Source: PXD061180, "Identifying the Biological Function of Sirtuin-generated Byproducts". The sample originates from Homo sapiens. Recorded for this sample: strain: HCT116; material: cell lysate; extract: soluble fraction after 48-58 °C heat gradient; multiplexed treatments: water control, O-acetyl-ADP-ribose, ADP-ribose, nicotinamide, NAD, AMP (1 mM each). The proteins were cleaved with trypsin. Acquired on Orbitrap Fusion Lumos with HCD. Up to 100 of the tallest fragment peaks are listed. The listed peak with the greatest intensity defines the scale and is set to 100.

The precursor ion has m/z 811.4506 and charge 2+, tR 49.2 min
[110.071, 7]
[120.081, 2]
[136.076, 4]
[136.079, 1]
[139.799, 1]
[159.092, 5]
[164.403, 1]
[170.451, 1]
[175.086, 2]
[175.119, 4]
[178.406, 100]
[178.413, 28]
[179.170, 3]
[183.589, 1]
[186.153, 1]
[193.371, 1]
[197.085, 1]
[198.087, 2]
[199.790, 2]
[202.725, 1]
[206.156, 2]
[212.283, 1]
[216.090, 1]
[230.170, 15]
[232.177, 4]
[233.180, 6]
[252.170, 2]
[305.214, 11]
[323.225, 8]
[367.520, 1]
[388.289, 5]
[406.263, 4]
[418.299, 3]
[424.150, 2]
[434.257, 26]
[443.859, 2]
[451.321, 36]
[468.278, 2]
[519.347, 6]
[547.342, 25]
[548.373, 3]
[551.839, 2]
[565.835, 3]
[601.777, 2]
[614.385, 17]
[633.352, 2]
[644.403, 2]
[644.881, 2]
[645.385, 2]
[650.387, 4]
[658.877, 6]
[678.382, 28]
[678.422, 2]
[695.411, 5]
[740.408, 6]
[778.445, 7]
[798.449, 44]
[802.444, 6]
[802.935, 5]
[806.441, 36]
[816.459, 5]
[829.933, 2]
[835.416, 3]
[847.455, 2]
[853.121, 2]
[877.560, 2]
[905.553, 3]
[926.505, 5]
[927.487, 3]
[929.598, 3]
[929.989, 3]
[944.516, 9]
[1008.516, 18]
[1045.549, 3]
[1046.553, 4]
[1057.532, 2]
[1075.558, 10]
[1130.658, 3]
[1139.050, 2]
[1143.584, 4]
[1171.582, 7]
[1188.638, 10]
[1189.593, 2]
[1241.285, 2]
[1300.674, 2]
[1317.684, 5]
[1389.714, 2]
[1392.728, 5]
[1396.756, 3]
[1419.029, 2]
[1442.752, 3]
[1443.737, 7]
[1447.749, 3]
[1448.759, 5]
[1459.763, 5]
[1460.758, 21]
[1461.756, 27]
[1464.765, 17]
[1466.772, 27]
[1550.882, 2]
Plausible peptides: {"[TMTpro]-ELMQW[Oxidation]YK[TMTpro]": "90%"}
Molecular formula: C63[13C]14H118N12[15N]4O19S
Calculated mass: 1620.8831 Da
Precursor error: +2.2 ppm
Explained intensity: 44%
Bond coverage: 6 of 6
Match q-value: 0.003
Organism: Homo sapiens
Measured neutral mass: 1620.887 Da
Order not shown by the fragments: none
Labelled peaks:
mz,ion
136.08,imm. Y
159.09,imm. W
305.21,cleaved tag
406.26,a1
434.26,b1
451.32,y1
519.35,a2
547.34,b2
614.39,y2
650.39,a3
678.38,b3
778.45,a4
798.45,y3-H2O
802.44,prec-H2O++
802.94,prec-NH3++
806.44,b4
816.46,y3
926.51,y4-H2O
927.49,y4-NH3
944.52,y4
1008.52,b5
1075.56,y5
1143.58,a6
1171.58,b6
1188.64,y6